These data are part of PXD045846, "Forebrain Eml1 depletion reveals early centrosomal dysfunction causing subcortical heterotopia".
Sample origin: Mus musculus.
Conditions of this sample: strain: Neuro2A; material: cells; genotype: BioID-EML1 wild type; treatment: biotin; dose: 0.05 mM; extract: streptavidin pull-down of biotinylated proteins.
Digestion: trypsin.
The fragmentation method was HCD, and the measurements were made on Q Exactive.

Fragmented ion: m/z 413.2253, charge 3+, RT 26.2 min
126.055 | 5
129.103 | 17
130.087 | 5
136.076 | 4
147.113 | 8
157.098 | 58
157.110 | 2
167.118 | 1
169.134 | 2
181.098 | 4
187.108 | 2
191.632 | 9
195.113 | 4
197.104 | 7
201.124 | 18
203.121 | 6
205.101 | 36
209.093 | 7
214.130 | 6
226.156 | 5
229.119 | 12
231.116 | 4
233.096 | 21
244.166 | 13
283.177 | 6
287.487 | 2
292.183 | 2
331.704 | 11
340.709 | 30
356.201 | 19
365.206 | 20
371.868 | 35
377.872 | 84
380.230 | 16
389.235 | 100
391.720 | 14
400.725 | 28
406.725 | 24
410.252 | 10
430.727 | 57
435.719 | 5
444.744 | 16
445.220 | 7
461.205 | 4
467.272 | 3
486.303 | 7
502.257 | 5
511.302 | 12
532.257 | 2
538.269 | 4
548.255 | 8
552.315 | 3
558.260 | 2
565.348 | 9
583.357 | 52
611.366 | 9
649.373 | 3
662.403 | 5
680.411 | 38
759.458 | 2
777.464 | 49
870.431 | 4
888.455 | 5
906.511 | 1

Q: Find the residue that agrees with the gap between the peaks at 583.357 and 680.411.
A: The match is proline (P): gap 97.054, residue mass 97.053.

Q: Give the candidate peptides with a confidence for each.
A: TMVEPPPGKGPK (prob. 99%)

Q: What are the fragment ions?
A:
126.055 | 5 [none]
129.103 | 17 [y1-H2O+]
130.087 | 5 [y1-NH3+]
136.076 | 4 [none]
147.113 | 8 [y1+]
157.098 | 58 [none]
157.110 | 2 [none]
167.118 | 1 [none]
169.134 | 2 [none]
181.098 | 4 [none]
187.108 | 2 [none]
191.632 | 9 [none]
195.113 | 4 [none]
197.104 | 7 [none]
201.124 | 18 [none]
203.121 | 6 [none]
205.101 | 36 [a2+]
209.093 | 7 [none]
214.130 | 6 [none]
226.156 | 5 [y2-H2O+]
229.119 | 12 [none]
231.116 | 4 [none]
233.096 | 21 [b2+]
244.166 | 13 [y2+]
283.177 | 6 [y3-H2O+]
287.487 | 2 [none]
292.183 | 2 [y6++]
331.704 | 11 [none]
340.709 | 30 [y7++]
356.201 | 19 [none]
365.206 | 20 [none]
371.868 | 35 [none]
377.872 | 84 [none]
380.230 | 16 [int(PPGK)]
389.235 | 100 [y8++]
391.720 | 14 [none]
400.725 | 28 [none]
406.725 | 24 [none]
410.252 | 10 [none]
430.727 | 57 [none]
435.719 | 5 [none]
444.744 | 16 [none]
445.220 | 7 [none]
461.205 | 4 [b4+]
467.272 | 3 [none]
486.303 | 7 [y5+]
502.257 | 5 [none]
511.302 | 12 [none]
532.257 | 2 [none]
538.269 | 4 [none]
548.255 | 8 [none]
552.315 | 3 [none]
558.260 | 2 [b5+]
565.348 | 9 [none]
583.357 | 52 [y6+]
611.366 | 9 [none]
649.373 | 3 [none]
662.403 | 5 [none]
680.411 | 38 [y7+]
759.458 | 2 [none]
777.464 | 49 [y8+]
870.431 | 4 [none]
888.455 | 5 [none]
906.511 | 1 [y9+]

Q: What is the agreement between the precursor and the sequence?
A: That is an error of +0.3 ppm, since the calculated m/z is 413.2252.

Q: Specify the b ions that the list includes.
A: b2, b4 and b5.